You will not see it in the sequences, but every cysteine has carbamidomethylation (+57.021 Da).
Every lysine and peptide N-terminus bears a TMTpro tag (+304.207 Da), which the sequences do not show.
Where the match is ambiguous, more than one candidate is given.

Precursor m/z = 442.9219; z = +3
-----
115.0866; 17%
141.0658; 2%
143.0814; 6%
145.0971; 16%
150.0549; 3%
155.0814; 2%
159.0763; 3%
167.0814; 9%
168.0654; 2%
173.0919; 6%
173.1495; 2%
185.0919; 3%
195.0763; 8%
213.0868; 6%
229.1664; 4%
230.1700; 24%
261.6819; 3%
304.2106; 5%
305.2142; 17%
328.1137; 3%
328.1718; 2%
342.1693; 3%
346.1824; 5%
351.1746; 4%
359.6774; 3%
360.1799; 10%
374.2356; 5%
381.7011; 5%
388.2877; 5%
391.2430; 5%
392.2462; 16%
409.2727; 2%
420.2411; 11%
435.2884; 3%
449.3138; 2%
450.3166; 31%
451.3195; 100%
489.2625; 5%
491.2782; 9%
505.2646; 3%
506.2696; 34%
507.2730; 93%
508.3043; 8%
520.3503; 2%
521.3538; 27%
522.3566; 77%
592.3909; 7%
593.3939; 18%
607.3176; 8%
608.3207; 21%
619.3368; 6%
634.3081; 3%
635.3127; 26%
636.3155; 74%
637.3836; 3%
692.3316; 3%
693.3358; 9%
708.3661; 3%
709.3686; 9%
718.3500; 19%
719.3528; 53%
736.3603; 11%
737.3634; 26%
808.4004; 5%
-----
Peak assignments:
- 451.3195: y1
- 522.3566: y2
- 305.2142: intact tag
- 392.2462: a1
- 420.2411: b1
- 491.2782: b2
- 619.3368: b3
- 261.6819: y2^2
- 637.3836: y3
Candidates, best first:
1. DAQADAK (90%)
Theoretical neutral mass: 1325.7436 Da; Mass error: +0.2 ppm; Bond coverage: 6 of 6; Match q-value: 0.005; Protein: BTB/POZ domain-containing protein KCTD12 (KCTD12, Q96CX2); Taxon: Homo sapiens
Likely interfering peptide: SDETAAK (3+, m/z 443.92): b2 507.2730, y3 593.3939, b3 636.3155, b4 737.3634, b5 808.4004

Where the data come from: Taxon: Homo sapiens. enzyme=trypsin. The measurements used Orbitrap Exploris 480 as the mass spectrometer and HCD for fragmentation.